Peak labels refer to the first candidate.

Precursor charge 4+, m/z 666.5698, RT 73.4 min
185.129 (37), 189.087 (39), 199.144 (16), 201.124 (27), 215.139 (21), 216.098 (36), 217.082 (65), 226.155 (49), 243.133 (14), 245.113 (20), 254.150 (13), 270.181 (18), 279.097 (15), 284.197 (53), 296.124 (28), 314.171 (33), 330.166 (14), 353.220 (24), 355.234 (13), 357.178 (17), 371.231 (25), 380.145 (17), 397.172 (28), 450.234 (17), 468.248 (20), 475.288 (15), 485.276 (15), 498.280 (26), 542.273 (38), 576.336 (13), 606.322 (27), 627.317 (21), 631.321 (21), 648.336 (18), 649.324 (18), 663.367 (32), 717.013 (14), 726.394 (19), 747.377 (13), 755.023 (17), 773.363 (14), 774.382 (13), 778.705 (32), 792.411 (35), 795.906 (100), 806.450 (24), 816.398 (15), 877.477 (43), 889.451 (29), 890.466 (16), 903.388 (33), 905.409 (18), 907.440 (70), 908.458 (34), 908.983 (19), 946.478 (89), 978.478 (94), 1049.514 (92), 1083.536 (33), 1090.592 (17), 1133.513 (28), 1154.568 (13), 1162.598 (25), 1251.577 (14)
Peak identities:
| m/z | ion |
|---|---|
| 498.280 | y4 |
| 627.317 | y5 |
| 726.394 | y6 |
| 889.451 | y7 |
| 946.478 | y8 |
| 1083.536 | y9 |
| 542.273 | y9^2 |
| 1154.568 | y10 |
| 747.377 | y13^2 |
| 795.906 | y14^2 |
| 755.023 | y20^3 |
| 778.705 | y21^3 |
| 816.398 | y22^3 |
| 217.082 | b2 |
| 330.166 | b3 |
| 189.087 | a2 |
| 314.171 | int. EIA |
Peptide candidates:
#1 TDIADDGC(cam)PKPPEIAHGYVEHSVR 99%
Modified residues: carbamidomethylation on C8; Calculated mass: 2662.2446 Da; Mass error: +2.1 ppm; Bond coverage: 12 of 23; Protein: Haptoglobin (HP, P00738); Species: Homo sapiens

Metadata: organism=Homo sapiens. The sample: material: colon mucosa biopsy (sigmoid); clinical group: ulcerative colitis (non-inflamed tissue); method: nanoLC C18, Q Exactive Plus, positive DDA, label-free. These are HCD spectra.